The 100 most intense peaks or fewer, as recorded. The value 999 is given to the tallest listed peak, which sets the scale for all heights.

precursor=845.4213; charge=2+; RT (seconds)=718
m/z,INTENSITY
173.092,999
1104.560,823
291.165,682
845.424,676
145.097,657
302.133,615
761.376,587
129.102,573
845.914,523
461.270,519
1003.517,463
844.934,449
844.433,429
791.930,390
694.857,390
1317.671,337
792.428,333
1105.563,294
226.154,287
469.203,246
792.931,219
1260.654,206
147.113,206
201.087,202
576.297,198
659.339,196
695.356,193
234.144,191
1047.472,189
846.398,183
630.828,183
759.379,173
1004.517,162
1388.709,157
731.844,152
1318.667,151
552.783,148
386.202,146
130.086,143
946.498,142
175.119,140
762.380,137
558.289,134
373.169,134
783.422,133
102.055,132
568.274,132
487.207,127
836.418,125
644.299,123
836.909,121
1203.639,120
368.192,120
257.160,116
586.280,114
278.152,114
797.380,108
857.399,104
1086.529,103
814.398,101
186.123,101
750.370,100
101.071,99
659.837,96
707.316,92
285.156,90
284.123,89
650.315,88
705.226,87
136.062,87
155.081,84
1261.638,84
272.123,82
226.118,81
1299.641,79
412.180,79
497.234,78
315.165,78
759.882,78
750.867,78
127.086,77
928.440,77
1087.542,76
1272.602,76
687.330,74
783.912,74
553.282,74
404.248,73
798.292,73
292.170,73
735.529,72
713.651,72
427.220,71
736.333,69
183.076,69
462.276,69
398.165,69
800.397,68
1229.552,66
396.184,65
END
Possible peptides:
1. TAEAGGVTGK[Carbamidomethyl]GQDGIGSK (confidence 0.90)
Chemical formula: C68H116N22O28 | Monoisotopic mass: 1688.8329 Da | Intensity explained: 67% | From protein: Poly [ADP-ribose] polymerase 1 (PARP1, P09874) | Protein positions: 88-105 | Protein's organism: Homo sapiens | Order not shown by the fragments: T1-A2, G11-Q12
Labelled peaks: [(147.113, "y1+"), (234.144, "y2+"), (291.165, "y3+"), (404.248, "y4+"), (461.270, "y5+"), (576.297, "y6+"), (761.376, "y8+"), (946.498, "y9+"), (1003.517, "y10+"), (1104.560, "y11+"), (552.783, "y11++"), (1203.639, "y12+"), (1260.654, "y13+"), (630.828, "y13++"), (1317.671, "y14+"), (659.339, "y14++"), (1388.709, "y15+"), (694.857, "y15++"), (759.379, "y16++"), (173.092, "b2+"), (302.133, "b3+"), (373.169, "b4+"), (586.280, "b7+"), (687.330, "b8+"), (129.102, "y1-H2O+"), (130.086, "y1-NH3+"), (558.289, "y6-H2O+"), (750.370, "y16-H2O++"), (155.081, "b2-H2O+"), (284.123, "b3-H2O+"), (412.180, "b5-H2O+"), (469.203, "b6-H2O+"), (568.274, "b7-H2O+"), (145.097, "a2+"), (836.418, "prec-H2O++"), (836.909, "prec-NH3++"), (845.424, "prec++"), (183.076, "int. AE-H2O"), (201.087, "int. AE"), (272.123, "int. AEA"), (285.156, "int. AGGV"), (315.165, "int. GGVT"), (101.071, "Q immonium"), (102.055, "E immonium"), (292.170, "y3+ M+1"), (462.276, "y5+ M+1"), (553.282, "y11++ M+1"), (659.837, "y14++ M+1"), (695.356, "y15++ M+1"), (750.867, "y16-H2O++ M+1"), (759.882, "y16++ M+1"), (762.380, "y8+ M+1"), (1004.517, "y10+ M+1"), (1105.563, "y11+ M+1"), (1318.667, "y14+ M+1")]

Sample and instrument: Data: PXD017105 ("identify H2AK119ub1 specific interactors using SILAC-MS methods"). Sample species: Homo sapiens. Sample details: strain: HEK293T; material: nuclear extract pull-down; extract: mononucleosome pull-down, in-gel digest; bait: H2AK119ub1 mononucleosome and unmodified H2A mononucleosome mixed. The digestion used trypsin. Peptides were fragmented with HCD and the spectra were recorded on Q Exactive.